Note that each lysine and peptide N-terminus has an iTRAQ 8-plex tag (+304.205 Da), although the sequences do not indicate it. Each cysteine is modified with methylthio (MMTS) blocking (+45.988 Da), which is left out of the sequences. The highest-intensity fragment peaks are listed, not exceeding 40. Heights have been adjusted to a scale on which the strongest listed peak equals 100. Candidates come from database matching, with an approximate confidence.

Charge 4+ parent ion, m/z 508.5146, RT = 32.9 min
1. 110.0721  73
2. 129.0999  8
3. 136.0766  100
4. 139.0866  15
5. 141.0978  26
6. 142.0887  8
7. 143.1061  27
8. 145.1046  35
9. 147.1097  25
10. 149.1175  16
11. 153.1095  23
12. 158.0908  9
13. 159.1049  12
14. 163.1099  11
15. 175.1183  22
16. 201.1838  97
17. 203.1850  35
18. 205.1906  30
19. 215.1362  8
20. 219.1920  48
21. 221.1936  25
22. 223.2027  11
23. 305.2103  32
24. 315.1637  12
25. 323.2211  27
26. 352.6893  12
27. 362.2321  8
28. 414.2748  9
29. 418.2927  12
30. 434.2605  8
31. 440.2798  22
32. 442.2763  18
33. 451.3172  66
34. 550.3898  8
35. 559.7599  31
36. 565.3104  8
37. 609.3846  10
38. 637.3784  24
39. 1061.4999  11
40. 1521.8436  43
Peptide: HFDADGNGYIEGK (confident)
Elemental formula: C76[13C]14H135N23[15N]2O28
Precursor error: -1.3 ppm
Bonds covered: 6 of 12
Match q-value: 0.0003
Protein's organism: Homo sapiens
Observed mass: 2030.029 Da
Order not shown by the fragments: F2-D3, A4-N7, Y9-I10, E11-G12
Marked peaks: {"110.0721": "imm(H)", "136.0766": "imm(Y)", "305.2103": "whole tag", "352.6893": "b3++", "414.2748": "a1", "442.2763": "b1", "451.3172": "y1", "559.7599": "b8++", "637.3784": "y3", "1061.4999": "b7"}

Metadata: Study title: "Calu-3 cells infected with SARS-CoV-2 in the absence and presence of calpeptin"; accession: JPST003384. Origin (species): Homo sapiens. The sample: strain: Calu-3; material: cells. Enzyme used for proteolysis: trypsin. Instrument of acquisition: TripleTOF 5600.